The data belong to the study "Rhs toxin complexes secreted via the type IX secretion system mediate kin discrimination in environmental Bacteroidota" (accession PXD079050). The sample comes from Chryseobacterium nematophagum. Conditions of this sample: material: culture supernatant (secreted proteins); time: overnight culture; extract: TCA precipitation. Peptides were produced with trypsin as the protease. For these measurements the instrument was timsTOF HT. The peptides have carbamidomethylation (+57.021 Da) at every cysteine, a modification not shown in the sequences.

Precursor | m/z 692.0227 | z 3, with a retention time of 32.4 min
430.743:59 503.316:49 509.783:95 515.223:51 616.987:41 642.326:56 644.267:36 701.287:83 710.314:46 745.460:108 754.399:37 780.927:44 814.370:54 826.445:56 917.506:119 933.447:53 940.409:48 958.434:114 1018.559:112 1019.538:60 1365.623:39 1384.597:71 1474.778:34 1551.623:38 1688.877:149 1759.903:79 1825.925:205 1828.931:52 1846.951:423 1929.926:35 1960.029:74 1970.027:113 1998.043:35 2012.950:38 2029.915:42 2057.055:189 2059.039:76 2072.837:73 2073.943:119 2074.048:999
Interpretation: NISADVKEGKVDIDSIDQK
Match confidence: probable, 90%
Modifications: none; Calculated mass: 2073.0590 Da; Intensity explained: 21%; Cleavages seen: 6 of 18; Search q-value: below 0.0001; Protein's organism: Chryseobacterium nematophagum
Fragment matches:
933.447: y8
1474.778: y13
1688.877: y15 +DV
1759.903: y16 +A
1846.951: y17 +S
1960.029: y18 +I
1828.931: y17-H2O